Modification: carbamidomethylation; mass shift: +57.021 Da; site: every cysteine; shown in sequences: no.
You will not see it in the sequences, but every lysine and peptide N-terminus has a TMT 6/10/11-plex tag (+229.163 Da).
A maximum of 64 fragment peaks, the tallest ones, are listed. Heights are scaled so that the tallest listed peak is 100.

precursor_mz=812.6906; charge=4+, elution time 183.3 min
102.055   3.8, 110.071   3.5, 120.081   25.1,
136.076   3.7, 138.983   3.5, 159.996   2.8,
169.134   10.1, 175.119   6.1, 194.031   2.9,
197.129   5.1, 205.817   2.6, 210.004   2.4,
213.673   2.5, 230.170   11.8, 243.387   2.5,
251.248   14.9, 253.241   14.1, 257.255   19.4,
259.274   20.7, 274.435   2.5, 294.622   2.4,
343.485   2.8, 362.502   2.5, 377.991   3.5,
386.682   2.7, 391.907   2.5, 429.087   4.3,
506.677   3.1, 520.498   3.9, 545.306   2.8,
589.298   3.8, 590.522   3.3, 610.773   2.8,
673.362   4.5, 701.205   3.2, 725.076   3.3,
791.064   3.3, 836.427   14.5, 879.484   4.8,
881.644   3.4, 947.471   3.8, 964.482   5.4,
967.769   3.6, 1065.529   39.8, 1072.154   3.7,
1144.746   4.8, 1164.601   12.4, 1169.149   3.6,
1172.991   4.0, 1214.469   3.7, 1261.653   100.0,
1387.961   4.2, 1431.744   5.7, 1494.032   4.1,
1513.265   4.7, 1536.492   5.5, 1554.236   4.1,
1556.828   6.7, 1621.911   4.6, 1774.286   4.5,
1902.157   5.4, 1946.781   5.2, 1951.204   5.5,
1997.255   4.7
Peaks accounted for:
- y1, 175.119
- y4, 545.306
- y5, 673.362
- y6, 836.427
- y7, 964.482
- y8, 1065.529
- y9, 1164.601
- y10, 1261.653
- y12, 1431.744
- b10, 1556.828
- y7-NH3, 947.471
- int. PV-CO, 169.134
- int. PV, 197.129
- int. PVTQY, 589.298
- imm. E, 102.055
- imm. F, 120.081
- imm. Y, 136.076
- cleaved tag, 230.170
Sequence: KYVTFSGGEELFGLPVTQYQELQR
Estimated confidence: 90%
Modified residues: only the fixed ones
Monoisotopic mass: 3246.7331 Da
Mass error: +0.1 ppm
Protein match: Dynein heavy chain, axonemal (MGAL_10B085544, A0A8B6FT09)
Residues: 1388-1411
Order not shown by the fragments: K1-E10, L11-F12, G13-L14, E21-Q23

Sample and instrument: Biological source: Mytilus galloprovincialis. Recorded for this sample: run type: fraction series; material: gills; mixed conditions: control, solvent control (acetone) and TDCPP 10 µg/L at 7 and 28 days; extract: high pH reversed-phase peptide fraction; fraction: fraction 7. Protease for the digest: trypsin. The instrument used was LTQ Orbitrap Elite.